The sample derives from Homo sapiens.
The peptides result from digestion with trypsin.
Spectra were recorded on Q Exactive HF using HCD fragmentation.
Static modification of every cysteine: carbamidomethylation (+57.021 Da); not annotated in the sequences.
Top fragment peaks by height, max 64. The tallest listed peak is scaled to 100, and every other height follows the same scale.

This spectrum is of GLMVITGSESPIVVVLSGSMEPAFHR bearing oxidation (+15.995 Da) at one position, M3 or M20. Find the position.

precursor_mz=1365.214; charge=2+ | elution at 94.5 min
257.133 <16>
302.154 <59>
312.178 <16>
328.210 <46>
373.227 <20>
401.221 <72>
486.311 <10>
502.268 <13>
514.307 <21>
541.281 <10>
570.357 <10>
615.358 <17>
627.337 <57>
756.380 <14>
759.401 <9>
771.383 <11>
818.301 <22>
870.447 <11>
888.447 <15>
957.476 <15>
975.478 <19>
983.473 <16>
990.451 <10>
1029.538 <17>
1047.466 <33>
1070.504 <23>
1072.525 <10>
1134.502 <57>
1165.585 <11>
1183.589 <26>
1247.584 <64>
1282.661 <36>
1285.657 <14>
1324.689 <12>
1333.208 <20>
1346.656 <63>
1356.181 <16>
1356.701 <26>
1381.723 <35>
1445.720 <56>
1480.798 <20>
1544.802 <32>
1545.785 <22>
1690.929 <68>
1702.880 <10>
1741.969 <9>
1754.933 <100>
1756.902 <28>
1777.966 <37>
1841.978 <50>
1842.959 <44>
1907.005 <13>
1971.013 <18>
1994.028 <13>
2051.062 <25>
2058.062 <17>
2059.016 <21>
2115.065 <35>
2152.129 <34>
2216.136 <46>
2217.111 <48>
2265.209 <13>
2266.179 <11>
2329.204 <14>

M20 is the site: GLMVITGSESPIVVVLSGSM(+15.99)EPAFHR. The observation of b4 at 401.221, y11 at 1247.584 and y16 at 1754.933 is consistent with M20 and inconsistent with M3.

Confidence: 99%
Peak annotations:
- b3, 302.15
- y2, 312.18
- a4, 373.23
- b4, 401.22
- a5, 486.31
- b5, 514.31
- b6, 615.36
- y5, 627.34
- y6, 756.38
- b8, 759.40
- b9-18, 870.45
- b9, 888.45
- b10-18, 957.48
- b10, 975.48
- y9-64, 983.47
- y8, 990.45
- y19^2, 1029.54
- y9, 1047.47
- y10-64, 1070.50
- b11, 1072.53
- y10, 1134.50
- y11-64, 1183.59
- y11, 1247.58
- y12-64, 1282.66
- prec-64^2, 1333.21
- y12, 1346.66
- prec-18^2, 1356.18
- prec-17^2, 1356.70
- y13-64, 1381.72
- y13, 1445.72
- y14-64, 1480.80
- y14, 1544.80
- y16-64, 1690.93
- y16, 1754.93
- y17-64, 1777.97
- y17, 1841.98
- y18-64, 1907.01
- y18, 1971.01
- y19-64, 1994.03
- y20-64, 2051.06
- y19, 2058.06
- y20, 2115.07
- y21, 2216.14
- y22, 2329.20